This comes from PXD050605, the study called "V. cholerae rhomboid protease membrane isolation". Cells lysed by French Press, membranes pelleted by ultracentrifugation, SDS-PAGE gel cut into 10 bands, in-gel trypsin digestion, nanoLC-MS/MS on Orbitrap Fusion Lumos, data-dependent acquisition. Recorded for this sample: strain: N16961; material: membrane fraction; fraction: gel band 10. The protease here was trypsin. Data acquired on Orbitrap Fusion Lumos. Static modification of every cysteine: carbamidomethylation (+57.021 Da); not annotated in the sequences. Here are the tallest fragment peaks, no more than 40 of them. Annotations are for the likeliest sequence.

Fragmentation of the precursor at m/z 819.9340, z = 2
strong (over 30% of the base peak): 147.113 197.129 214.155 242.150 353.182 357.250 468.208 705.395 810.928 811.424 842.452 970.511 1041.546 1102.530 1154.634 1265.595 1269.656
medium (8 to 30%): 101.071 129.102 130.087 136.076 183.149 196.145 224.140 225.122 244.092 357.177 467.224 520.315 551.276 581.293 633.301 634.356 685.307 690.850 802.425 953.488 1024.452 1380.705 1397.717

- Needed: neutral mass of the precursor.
  The expression (m/z − 1.00728) × 2 evaluates to 1637.853 Da.

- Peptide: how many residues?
  A total of 14 residues.

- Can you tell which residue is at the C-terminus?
  K = lysine.

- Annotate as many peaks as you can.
  101.071 a(1), 129.102 y(1)-H2O, 130.087 y(1)-NH3, 136.076 imm. Y, 147.113 y(1), 214.155 a(2), 224.140 b(2)-H2O, 225.122 b(2)-NH3, 242.150 b(2), 244.092 internal QD, 353.182 b(3)-NH3, 357.177 internal LQD, 357.250 y(3), 467.224 b(4)-H2O, 468.208 b(4)-NH3, 520.315 y(4), 551.276 b(10)-H2O^2, 581.293 b(5)-NH3, 633.301 b(11)-NH3^2, 634.356 y(5), 690.850 y(12)-NH3^2, 705.395 y(6), 810.928 prec-H2O^2, 811.424 prec-NH3^2, 842.452 y(7), 953.488 y(8)-NH3, 970.511 y(8), 1041.546 y(9), 1102.530 b(10)-NH3, 1154.634 y(10), 1265.595 b(11)-NH3, 1269.656 y(11), 1397.717 y(12)

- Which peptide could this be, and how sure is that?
  QLQDLAQHANYPIK (very strong)

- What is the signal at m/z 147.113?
  The identity of the m/z 147.113 peak is y(1): the last residue (K), charge 1+.

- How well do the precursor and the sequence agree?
  Calculated m/z: 819.9336; error: +0.5 ppm.

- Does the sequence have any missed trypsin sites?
  Zero missed sites.

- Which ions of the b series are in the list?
  b2.